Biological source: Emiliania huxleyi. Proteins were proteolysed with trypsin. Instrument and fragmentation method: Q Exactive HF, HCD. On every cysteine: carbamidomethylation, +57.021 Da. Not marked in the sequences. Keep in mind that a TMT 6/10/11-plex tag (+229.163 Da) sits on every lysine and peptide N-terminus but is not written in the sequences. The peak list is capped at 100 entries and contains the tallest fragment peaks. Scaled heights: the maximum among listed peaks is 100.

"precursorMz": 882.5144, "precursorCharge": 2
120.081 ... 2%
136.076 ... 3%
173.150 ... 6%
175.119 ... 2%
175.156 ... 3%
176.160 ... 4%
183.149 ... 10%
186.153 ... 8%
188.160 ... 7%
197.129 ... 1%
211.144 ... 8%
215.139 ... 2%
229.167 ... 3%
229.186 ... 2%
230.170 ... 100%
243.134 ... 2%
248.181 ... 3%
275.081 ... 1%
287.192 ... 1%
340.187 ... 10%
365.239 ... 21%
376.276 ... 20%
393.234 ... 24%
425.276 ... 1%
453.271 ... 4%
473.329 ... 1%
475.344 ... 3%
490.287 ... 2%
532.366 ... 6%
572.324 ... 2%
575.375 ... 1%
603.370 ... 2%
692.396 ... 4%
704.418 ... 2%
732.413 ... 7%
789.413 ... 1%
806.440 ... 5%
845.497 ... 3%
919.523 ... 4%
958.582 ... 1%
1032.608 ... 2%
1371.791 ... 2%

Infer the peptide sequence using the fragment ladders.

For precursor m/z 882.5144 and charge 2+: neutral mass 1763.014 Da.

Reading from the C-terminal end, the y series starts at water plus a proton (19.018):
y1 376.276: +357.258 = K(+229.16)
y2 475.344: +99.068 = V
y3 532.366: +57.022 = G
y4 692.396: +160.030 = C(+57.02)
y5 806.440: +114.044 = N
y6 919.523: +113.083 = L/I
y7 1032.608: +113.085 = L/I
y? 1371.791: +339.183 = an unresolved gap
Step from the final y ion to the whole peptide (MH+): 392.23 = Y with the terminal +229.16

The b series is read from the N-terminus and starts from a proton (1.007):
b1 393.234: +392.227 = Y with the terminal +229.16
b2 490.287: +97.053 = P
b3 603.370: +113.083 = L/I
b4 732.413: +129.043 = E
b5 845.497: +113.084 = L/I
b6 958.582: +113.085 = L/I

Peptide matched to the spectrum: YPLEIINCGVK, computed mass 1763.006 Da. Note that the steps do not separate L from I.

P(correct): 99%
What each peak is:
- tag ion, 230.170
- b1, 393.234
- a1, 365.239
- y1, 376.276
- int PLE, 340.187
- b4, 732.413
- y3, 532.366
- y5, 806.440
- y4, 692.396
- y6, 919.523
- int PLEI, 453.271
- b5, 845.497
- imm Y, 136.076
- y2, 475.344
- b3, 603.370
- y7, 1032.608
- a4, 704.418
- y10, 1371.791
- b2, 490.287
- y8-H2O++, 572.324
- y5-NH3, 789.413
- a3, 575.375
- b6, 958.582